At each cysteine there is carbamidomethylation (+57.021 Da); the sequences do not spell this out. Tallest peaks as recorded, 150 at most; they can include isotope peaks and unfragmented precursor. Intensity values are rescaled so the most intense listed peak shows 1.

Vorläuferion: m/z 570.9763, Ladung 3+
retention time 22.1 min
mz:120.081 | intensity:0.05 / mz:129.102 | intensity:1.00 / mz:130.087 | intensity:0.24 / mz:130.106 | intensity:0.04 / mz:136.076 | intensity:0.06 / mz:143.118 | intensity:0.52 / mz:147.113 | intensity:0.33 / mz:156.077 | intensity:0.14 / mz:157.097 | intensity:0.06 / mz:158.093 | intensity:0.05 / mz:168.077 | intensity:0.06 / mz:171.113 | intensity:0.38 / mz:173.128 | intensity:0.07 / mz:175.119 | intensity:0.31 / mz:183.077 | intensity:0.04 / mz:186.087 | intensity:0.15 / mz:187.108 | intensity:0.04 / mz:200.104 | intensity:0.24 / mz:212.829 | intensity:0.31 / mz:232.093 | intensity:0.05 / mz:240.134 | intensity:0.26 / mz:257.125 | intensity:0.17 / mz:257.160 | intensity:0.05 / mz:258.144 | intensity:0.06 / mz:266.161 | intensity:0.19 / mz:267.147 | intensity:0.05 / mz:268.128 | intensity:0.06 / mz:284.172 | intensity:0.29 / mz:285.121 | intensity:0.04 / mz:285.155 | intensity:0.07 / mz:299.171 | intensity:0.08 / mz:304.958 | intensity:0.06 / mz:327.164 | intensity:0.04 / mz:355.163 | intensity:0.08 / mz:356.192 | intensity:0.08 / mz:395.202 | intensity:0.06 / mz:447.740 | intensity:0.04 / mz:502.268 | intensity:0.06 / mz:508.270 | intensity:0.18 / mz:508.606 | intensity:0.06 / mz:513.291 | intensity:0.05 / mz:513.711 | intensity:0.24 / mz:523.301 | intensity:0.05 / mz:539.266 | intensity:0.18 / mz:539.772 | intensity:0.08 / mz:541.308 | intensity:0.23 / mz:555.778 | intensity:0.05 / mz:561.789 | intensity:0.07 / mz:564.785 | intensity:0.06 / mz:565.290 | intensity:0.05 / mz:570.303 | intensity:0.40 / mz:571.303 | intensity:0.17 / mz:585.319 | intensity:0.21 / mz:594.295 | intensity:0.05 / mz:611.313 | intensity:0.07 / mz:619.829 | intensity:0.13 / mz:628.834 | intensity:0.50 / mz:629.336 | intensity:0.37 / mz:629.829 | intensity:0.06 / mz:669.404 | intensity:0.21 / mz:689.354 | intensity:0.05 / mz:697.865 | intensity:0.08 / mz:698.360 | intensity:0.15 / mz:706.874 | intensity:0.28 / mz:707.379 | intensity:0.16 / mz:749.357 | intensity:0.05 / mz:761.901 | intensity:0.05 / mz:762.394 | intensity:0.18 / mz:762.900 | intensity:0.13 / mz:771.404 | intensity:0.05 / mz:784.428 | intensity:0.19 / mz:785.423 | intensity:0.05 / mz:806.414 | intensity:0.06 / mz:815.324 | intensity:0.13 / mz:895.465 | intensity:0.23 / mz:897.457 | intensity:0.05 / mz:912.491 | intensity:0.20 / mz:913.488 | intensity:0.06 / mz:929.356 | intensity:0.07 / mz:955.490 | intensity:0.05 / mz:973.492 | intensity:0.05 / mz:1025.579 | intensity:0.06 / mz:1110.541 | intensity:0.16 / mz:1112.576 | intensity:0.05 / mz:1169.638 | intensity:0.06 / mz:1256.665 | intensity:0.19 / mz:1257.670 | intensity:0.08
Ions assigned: 129.10 y1-H2O, 143.12 a2, 628.83 y12(2+), 171.11 b2, 629.34 y12(2+) isotope, 147.11 y1, 284.17 y2, 706.87 y14(2+), 240.13 int GSI-H2O, 130.09 y1-NH3, 200.10 int AQ, 895.47 y8-NH3, 541.31 y5, 585.32 y11(2+), 669.40 y6, 912.49 y8, 266.16 y2-H2O, 784.43 y7, 1256.67 y12, 762.39 y15-NH3(2+), 257.13 int AQG, 707.38 y14(2+) isotope, 186.09 int QG, 698.36 y14-NH3(2+), 762.90 y15-NH3(2+) isotope, 619.83 y12-H2O(2+), 1257.67 y12 isotope, 299.17 b3, 356.19 b4, 697.87 y14-H2O(2+), 285.16 int QGV, 913.49 y8 isotope, 1169.64 y11, 395.20 int GSIH, 157.10 int GV, 258.14 int GSI, 806.41 y16(2+), 1025.58 y9, 158.09 int QG-CO, 513.29 y9(2+), 523.30 y5-H2O, 232.09 int SGS, 267.15 y2-NH3, 761.90 y15-H2O(2+), 187.11 int VS, 130.11 y1-H2O isotope, 447.74 y8-H2O(2+)
Proposed peptides:
1. VAQGVSGSIQDKGSIHK (confidence 99%)
Modifications: none | Precursor mass error: +0.6 ppm | Share of listed intensity explained: 68% | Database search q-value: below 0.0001 | Source protein: IMP dehydrogenase/GMP reductase domain-containing protein (DPMN_121150, A0A9D4GLV9) | Species: Dreissena polymorpha | Neutral mass: 1709.907 Da | Residues the ladder does not order: G7-S8, G13-I15

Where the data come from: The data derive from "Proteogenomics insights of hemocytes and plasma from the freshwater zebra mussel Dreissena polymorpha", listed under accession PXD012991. organism=Dreissena polymorpha. Proteogenomic study of zebra mussel hemolymph combining RNA-seq-derived protein databases with shotgun proteomics to discover immune proteins in hemocytes and plasma. Four hemolymph-derived protein samples were analysed. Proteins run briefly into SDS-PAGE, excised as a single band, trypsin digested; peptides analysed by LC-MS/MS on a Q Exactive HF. Digestion enzyme: trypsin.